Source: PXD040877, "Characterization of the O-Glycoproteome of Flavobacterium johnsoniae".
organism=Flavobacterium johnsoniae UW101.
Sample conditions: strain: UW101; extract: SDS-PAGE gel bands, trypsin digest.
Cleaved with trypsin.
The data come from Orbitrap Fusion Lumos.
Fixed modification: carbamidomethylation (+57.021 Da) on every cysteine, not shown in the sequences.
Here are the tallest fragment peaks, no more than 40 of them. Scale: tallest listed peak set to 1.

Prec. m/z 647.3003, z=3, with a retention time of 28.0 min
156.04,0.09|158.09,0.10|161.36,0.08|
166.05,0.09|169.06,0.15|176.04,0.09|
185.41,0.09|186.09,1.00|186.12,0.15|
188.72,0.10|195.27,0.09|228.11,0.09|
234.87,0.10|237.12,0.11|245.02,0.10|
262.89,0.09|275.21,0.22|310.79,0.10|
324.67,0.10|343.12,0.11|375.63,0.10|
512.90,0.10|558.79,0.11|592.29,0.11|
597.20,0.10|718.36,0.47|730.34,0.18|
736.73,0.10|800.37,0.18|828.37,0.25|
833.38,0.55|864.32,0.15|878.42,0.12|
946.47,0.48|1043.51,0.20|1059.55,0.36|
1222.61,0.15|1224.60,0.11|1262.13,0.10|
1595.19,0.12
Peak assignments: 275.21 (y2+) | 718.36 (y6+) | 833.38 (y7+) | 946.47 (y8+) | 1059.55 (y9+) | 1222.61 (y10+) | 828.37 (y14++) | 186.09 (b2+) | 169.06 (b2-NH3+) | 864.32 (b8-NH3+) | 158.09 (a2+)
Match: ANVGECSYLIDAPCDKK
Assignment confidence: confident
Could also be: n/a
Chemical formula: C81H130N22O29S2
Calculated monoisotopic mass: 1938.8815 Da
Mass error: -1.3 ppm
From protein: YD repeat protein (Fjoh_0606, A5FMC0)
Species: Flavobacterium johnsoniae
Order taken from the database: A1-N2, G4-S7, A12-D15